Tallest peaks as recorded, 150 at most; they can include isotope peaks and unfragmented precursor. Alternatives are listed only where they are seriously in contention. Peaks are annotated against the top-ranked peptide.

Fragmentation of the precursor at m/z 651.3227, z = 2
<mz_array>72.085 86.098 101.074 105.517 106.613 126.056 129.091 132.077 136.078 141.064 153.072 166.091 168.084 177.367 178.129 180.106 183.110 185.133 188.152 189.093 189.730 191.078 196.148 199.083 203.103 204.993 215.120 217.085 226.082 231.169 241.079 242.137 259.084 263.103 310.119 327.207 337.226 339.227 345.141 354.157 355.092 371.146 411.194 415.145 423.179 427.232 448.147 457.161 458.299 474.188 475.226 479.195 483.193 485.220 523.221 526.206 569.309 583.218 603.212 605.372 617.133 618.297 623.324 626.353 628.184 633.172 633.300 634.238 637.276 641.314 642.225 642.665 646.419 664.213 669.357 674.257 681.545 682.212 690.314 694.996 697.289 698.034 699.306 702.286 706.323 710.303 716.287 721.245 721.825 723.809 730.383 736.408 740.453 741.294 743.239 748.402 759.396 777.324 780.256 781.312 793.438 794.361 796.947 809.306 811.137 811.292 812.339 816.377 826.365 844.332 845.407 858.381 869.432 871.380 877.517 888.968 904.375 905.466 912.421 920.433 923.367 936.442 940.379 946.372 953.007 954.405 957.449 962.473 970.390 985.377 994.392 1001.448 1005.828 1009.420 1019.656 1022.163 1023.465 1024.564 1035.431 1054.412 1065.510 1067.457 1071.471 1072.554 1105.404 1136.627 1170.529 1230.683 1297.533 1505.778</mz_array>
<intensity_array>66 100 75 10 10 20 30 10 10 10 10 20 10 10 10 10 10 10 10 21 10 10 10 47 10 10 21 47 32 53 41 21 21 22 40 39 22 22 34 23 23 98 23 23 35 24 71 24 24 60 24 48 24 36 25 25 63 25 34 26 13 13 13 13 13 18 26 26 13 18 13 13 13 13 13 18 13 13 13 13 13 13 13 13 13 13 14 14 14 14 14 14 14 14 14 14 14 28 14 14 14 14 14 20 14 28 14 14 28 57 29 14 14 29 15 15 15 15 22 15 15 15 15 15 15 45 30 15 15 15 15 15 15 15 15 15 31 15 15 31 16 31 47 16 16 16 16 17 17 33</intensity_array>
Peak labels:
231.169: y(2) +VL
458.299: y(4) +LN
217.085: b(2) +SE
345.141: b(3) +Q
474.188: b(4) +E
716.287: b(6) +QN
844.332: b(7) +Q
1071.471: b(9) +LN
1170.529: b(10) +V
457.161: b(4)-NH3
86.098: L/I immonium
Hits:
* SEQEQNQLNVL (high)
Mods: none
Theoretical neutral mass: 1300.6259 Da
Error: +3.8 ppm
Explained intensity: 14%
Bond coverage: 7 of 10
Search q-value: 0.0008
Protein's organism: Homo sapiens
Measured neutral mass: 1300.631 Da
Order taken from the database: S1-E2, Q5-N6, L8-N9

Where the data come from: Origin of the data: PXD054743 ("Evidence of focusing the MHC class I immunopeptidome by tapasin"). Taxonomy: Homo sapiens. Sample details: strain: LCL 721.220; material: B-lymphoblast cell line; genotype: HLA-B*44:05 with tapasin; extract: MHC class I immunoaffinity purified peptides, acid eluted; fraction: 4. Protease: none. Instrument: TripleTOF 5600.